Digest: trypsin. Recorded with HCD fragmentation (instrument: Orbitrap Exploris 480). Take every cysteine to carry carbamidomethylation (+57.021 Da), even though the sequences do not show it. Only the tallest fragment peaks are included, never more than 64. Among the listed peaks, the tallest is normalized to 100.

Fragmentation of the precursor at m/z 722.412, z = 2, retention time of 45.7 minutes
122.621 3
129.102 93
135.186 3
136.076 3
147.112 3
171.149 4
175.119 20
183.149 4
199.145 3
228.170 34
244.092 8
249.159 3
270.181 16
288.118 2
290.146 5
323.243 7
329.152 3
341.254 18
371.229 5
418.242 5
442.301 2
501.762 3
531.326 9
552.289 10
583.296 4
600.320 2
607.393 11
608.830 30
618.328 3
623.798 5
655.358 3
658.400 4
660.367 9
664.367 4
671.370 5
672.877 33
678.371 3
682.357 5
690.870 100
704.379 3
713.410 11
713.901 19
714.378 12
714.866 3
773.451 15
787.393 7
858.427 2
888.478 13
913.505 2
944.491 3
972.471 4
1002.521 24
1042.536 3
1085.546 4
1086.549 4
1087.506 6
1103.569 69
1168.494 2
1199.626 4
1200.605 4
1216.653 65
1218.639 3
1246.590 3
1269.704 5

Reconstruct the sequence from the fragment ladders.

The precursor at m/z 722.412, charge 2+, has a neutral mass of 1442.809 Da.

Starting from water plus a proton (19.018), the y series reads from the C-terminus:
y1 175.119: +156.101 = R
y2 290.146: +115.027 = D
y3 418.242: +128.096 = K
y4 531.326: +113.084 = L/I
y5 660.367: +129.041 = E
y6 773.451: +113.084 = L/I
y7 888.478: +115.027 = D
y8 1002.521: +114.043 = N
y9 1103.569: +101.048 = T
y10 1216.653: +113.084 = L/I
Beyond the last y ion, up to the whole peptide (MH+): 227.16 = a gap that fits K + V (order open)

b-ion ladder, read starting at the N-terminus, from a single proton (1.007):
b2 228.170: +227.163 = a gap that fits K + V (order open)
b3 341.254: +113.084 = L/I
b4 442.301: +101.047 = T
b6 671.370: +229.069 = a gap that fits D + N (order open)
b8 913.505: +242.135 = a gap that fits E + L/I, or K + N (order open)
b? 1269.704: +356.199 = an unread stretch
From the last b ion to the whole peptide (MH+, less water): 156.10 = R

These singly charged ions give only part of the sequence: [227.163]LTNDLELKDR. I and L are not distinguished.

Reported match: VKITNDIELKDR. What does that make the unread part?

227.163: VK, 227.163 by calculation
Its calculated mass is 1442.809 Da, and the precursor gives 1442.809.

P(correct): 99%
Annotation:
175.119 → y1
290.146 → y2
418.242 → y3
531.326 → y4
660.367 → y5
773.451 → y6
888.478 → y7
1002.521 → y8
501.762 → y8^2
1103.569 → y9
552.289 → y9^2
1216.653 → y10
608.830 → y10^2
672.877 → y11^2
228.170 → b2
341.254 → b3
442.301 → b4
671.370 → b6
913.505 → b8
1269.704 → b11
1086.549 → y9-NH3
1199.626 → y10-NH3
600.320 → y10-NH3^2
664.367 → y11-NH3^2
323.243 → b3-H2O
713.410 → precursor-H2O^2
713.901 → precursor-NH3^2
371.229 → internal ELK